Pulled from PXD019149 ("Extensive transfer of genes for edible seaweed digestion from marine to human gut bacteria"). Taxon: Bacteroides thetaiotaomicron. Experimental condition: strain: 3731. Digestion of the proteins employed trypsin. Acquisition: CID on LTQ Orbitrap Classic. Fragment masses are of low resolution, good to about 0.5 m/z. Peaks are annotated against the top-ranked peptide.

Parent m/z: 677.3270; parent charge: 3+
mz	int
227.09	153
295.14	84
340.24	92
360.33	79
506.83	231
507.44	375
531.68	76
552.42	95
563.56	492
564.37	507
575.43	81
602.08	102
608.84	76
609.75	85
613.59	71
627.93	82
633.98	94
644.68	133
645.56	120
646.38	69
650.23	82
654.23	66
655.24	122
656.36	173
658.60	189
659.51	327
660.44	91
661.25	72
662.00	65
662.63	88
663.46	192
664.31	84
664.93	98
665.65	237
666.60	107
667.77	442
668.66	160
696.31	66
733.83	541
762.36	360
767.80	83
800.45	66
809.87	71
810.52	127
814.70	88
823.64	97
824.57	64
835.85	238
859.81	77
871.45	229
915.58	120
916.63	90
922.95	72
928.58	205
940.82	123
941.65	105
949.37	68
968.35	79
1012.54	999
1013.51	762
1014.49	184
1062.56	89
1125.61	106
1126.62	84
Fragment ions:
  360.33 y3
  507.44 y4
  564.37 y5
  575.43 b10^2
  602.08 b11-H2O^2
  663.46 y6
  664.31 y6 iso1
  733.83 b13^2
  762.36 b14^2
  810.52 y7
  835.85 b15^2
  871.45 b16^2
  928.58 b17^2
  949.37 b8
  1062.56 b9
Suggested sequence: YADKNVEEISAM(ox)VGFANR
Reliability: 0.99
Calculated monoisotopic mass: 2028.9575 Da
Precursor mass error: +0.8 ppm
Intensity explained: 30%
Protein: AraC family transcriptional regulator (BatF92_31980, A0A0P0F2J8)
Taxon: Bacteroides thetaiotaomicron